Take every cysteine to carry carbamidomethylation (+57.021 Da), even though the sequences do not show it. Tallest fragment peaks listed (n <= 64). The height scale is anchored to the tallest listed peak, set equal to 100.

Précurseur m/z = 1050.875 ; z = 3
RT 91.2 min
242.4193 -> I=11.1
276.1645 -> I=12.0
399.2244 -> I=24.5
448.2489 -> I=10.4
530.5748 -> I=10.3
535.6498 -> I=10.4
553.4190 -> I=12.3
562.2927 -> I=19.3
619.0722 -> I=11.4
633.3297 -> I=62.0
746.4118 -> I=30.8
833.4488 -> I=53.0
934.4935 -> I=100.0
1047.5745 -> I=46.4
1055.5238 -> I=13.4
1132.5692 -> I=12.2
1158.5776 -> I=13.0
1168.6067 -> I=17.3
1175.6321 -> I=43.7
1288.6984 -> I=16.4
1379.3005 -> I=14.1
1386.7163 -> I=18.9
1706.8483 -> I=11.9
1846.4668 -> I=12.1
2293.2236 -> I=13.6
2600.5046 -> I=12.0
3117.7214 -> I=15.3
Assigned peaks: y2 at 276.16, y4 at 448.25, y5 at 562.29, y6 at 633.33, y7 at 746.41, y8 at 833.45, y9 at 934.49, y10 at 1047.57, y11 at 1175.63, y12 at 1288.70, b3 at 399.22, b9 at 1055.52, b10 at 1168.61, b12 at 1386.72, y22-H2O++ at 1158.58
Assignment: LDK[+42.0106]FAAEHTIFASNTSSLQITSIANATTR [high]
Modified residues: acetylation on K3
Chemical formula: C137H220N38O47
Monoisotopic mass: 3149.5993 Da
Protein's organism: Homo sapiens
Observed mass: 3149.603 Da
Residues whose order the peaks leave open: L1-K3, F4-T9, F11-A12, S13-S17, A26-T27, T28-R29

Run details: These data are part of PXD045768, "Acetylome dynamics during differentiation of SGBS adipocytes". Origin (species): Homo sapiens. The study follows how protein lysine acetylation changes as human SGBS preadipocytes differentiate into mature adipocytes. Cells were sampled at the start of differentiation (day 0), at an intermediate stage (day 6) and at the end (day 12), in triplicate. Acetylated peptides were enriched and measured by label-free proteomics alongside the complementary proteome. The sample: strain: SGBS; material: differentiating adipocytes (cells); treatment: adipogenic differentiation; extract: acetyl-lysine immunoaffinity enriched peptides. The enzyme used for digestion was trypsin. Instrument | Q Exactive HF.